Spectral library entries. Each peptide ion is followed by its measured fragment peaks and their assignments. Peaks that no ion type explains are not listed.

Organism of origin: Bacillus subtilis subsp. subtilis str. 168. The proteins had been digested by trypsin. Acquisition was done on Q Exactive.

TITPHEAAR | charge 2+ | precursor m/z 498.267
110.071	377	H immonium
187.144	999	a2
215.139	405	b2
446.233	65	y4
583.293	371	y5
680.344	423	y6
781.391	257	y7
Chance of being right: 99%

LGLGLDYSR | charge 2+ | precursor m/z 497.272
136.076	570	Y immonium
143.118	406	a2
158.093	116	y1-NH3
171.113	539	b2
175.119	220	y1
228.135	100	GLG internal
262.152	83	y2
284.197	52	b3
425.214	413	y3
540.244	418	y4
653.326	225	y5
710.347	999	y6
823.428	139	y7
880.454	756	y8
Chance of being right: 99%

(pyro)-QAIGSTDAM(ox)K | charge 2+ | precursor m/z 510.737
101.071	331	Q immonium
104.053	104	M immonium
129.103	673	y1-H2O
130.086	293	y1-NH3
147.113	410	y1
155.082	131	a2
183.077	231	b2
268.166	477	a3
294.147	310	y2
296.160	322	b3
301.186	112	y3-CH4SO
353.181	93	b4
365.186	225	y3
480.212	77	y4
517.258	116	y5-CH4SO
581.260	289	y5
604.298	101	y6-CH4SO
661.314	575	y7-CH4SO
668.299	223	y6
707.305	157	y7-H2O
725.312	999	y7
Chance of being right: 99%

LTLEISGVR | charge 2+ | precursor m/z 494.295
175.119	284	y1
187.144	999	a2
197.129	343	b2-H2O
215.140	809	b2
225.125	53	LE-H2O internal
243.134	255	LE internal
310.212	114	b3-H2O
331.207	119	y3
418.240	414	y4
531.325	674	y5
660.370	666	y6
773.453	980	y7
874.498	414	y8
Chance of being right: 99%

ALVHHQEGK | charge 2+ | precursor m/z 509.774
110.072	999	H immonium
129.102	929	y1-H2O
130.086	192	y1-NH3
147.113	725	y1
157.134	972	a2
185.129	767	b2
204.134	755	y2
421.252	251	b4
598.296	572	y5
735.353	555	y6
Chance of being right: 99%